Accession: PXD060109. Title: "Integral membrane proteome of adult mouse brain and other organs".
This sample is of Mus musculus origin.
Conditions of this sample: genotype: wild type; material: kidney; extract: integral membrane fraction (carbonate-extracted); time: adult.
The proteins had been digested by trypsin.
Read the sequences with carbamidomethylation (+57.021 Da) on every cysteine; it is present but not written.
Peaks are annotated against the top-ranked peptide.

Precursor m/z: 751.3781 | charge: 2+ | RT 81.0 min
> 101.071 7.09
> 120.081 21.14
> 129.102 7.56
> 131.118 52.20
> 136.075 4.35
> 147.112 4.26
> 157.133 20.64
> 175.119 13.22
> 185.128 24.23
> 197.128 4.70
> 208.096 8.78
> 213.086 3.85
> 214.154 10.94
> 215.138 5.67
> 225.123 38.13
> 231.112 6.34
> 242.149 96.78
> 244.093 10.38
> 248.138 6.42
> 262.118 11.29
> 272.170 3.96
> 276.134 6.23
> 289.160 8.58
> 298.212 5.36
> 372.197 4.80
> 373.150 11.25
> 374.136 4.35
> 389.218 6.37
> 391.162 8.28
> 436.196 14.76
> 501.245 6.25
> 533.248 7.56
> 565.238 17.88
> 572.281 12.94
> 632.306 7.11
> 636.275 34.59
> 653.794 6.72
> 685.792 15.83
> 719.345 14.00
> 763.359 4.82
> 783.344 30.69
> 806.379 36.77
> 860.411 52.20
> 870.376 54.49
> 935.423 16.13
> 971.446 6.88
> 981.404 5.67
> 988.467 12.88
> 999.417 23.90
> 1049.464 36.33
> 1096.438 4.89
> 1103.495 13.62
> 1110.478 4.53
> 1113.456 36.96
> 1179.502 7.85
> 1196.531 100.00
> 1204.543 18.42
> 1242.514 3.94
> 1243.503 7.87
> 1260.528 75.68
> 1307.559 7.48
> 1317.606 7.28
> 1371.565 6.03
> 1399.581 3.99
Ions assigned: Q immonium = 101.071, a2 = 157.133, y1 = 175.119, b2 = 185.128, y2 = 272.170, b3 = 298.212, y4 = 533.248, y6 = 763.359, y7 = 860.411, y8-NH3 = 971.446, y8 = 988.467, y9 = 1103.495, y10 = 1204.543
Leading candidate: AILTDQPMVCTPR
Est. probability: 99%
Also possible: n/a
Modifications: only the fixed ones | Precursor mass error: -0.8 ppm | Cleavages seen: 9 of 12 | Source protein: Retinol dehydrogenase 10 (Rdh10, Q8VCH7) | Position in protein: 279-291 | Precursor neutral mass: 1500.742 Da | Order taken from the database: A1-I2, M8-V9, C10-T11
Probably co-isolated: IQFNESFAEM[+15.9949]NR, 2+, precursor 751.34. Ions: b2 = 242.149, y2 = 289.160, b3 = 389.218, y3 = 436.196, y4 = 565.238, b5 = 632.306, y5 = 636.275, y6 = 783.344, y7 = 870.376, y8 = 999.417, y9 = 1113.456, y10 = 1260.528